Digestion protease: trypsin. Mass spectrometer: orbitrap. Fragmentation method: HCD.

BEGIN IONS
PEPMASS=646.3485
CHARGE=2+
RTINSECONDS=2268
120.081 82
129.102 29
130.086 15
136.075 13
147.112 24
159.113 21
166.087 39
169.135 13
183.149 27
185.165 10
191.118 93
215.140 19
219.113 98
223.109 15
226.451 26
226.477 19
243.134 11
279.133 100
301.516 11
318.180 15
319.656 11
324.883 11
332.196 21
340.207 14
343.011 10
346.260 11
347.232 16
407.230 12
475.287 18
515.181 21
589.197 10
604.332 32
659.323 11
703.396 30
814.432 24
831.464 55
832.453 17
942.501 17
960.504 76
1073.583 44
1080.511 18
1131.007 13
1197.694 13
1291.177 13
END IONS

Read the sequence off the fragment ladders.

At charge 2+, a precursor m/z of 646.3485 gives a neutral mass of 1290.682 Da.

The y ions, taken from the C-terminus, build up from water plus a proton (19.018):
y1 147.112: +128.094 = K
y3 347.232: +200.120 = a gap that may be L/I + S, or T + V (this step gives no order)
y4 475.287: +128.055 = Q
y5 604.332: +129.045 = E
y6 703.396: +99.064 = V
y7 831.464: +128.068 = Q
y8 960.504: +129.040 = E
y9 1073.583: +113.079 = L/I
Spacing between the final y ion and MH+: 218.11 = a gap that may be A + F (this step gives no order)

b series (read from the N-terminus; start 1.007, a proton):
b2 219.113: +218.106 = a gap that may be A + F (this step gives no order)
b3 332.196: +113.083 = L/I

Sequence with mass gaps: <gap 218.106>LEQVEQ<gap 200.120>K. L = Leu or Ile.

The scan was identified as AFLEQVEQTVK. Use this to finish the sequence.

The gap of 218.106 is AF, calculated 218.106.
The gap of 200.120 is TV, calculated 200.116.
Peptide mass: 1290.682 Da (calculated).

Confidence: 0.99
Explained peaks: 120.081 = imm(F); 129.102 = y1-H2O; 130.086 = y1-NH3; 147.112 = y1; 191.118 = a2; 215.140 = LE-CO internal; 219.113 = b2; 243.134 = LE internal; 332.196 = b3; 347.232 = y3; 407.230 = y7-H2O++; 475.287 = y4; 604.332 = y5; 703.396 = y6; 814.432 = y7-NH3; 831.464 = y7; 942.501 = y8-H2O; 960.504 = y8; 1073.583 = y9